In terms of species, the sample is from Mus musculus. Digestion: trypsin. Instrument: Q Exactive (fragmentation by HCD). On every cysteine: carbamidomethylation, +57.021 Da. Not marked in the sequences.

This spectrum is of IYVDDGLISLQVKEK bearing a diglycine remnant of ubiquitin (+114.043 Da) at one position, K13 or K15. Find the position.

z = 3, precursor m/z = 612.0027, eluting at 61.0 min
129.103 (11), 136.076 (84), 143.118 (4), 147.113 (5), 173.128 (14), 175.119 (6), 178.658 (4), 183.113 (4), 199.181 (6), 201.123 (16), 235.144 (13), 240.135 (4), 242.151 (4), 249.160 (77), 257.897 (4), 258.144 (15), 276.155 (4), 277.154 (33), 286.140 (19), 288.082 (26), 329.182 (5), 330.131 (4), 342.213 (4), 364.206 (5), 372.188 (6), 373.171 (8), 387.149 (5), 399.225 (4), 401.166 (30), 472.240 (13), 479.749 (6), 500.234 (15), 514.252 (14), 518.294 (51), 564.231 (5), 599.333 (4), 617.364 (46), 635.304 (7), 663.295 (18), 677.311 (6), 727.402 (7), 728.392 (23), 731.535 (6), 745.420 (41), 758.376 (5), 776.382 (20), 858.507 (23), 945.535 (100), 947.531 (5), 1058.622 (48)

The peptide is IYVDDGLISLQVK[GG]EK, with the modification on K13. Ion evidence (y1 at 147.113 and y2 at 276.155) fits K13, not K15.

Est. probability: 99%
Interpreted peaks: 129.10 y1-H2O, 136.08 immonium Y, 147.11 y1, 173.13 internal-IS-CO, 183.11 internal-IS-H2O, 201.12 internal-IS, 242.15 internal-LQ, 249.16 a2, 258.14 y2-H2O, 276.16 y2, 277.15 b2, 286.14 internal-DGL, 288.08 internal-DDG, 329.18 internal-SLQ, 330.13 internal-VDD, 342.21 internal-VK[GG], 364.21 y5-H2O 2+, 372.19 internal-K[GG]E, 387.15 internal-VDDG, 399.23 internal-DGLI, 401.17 internal-DDGL, 518.29 y3, 617.36 y4, 635.30 a6, 663.30 b6, 727.40 y5-H2O, 728.39 y5-NH3, 745.42 y5, 758.38 b7-H2O, 776.38 b7, 858.51 y6, 945.54 y7, 1058.62 y8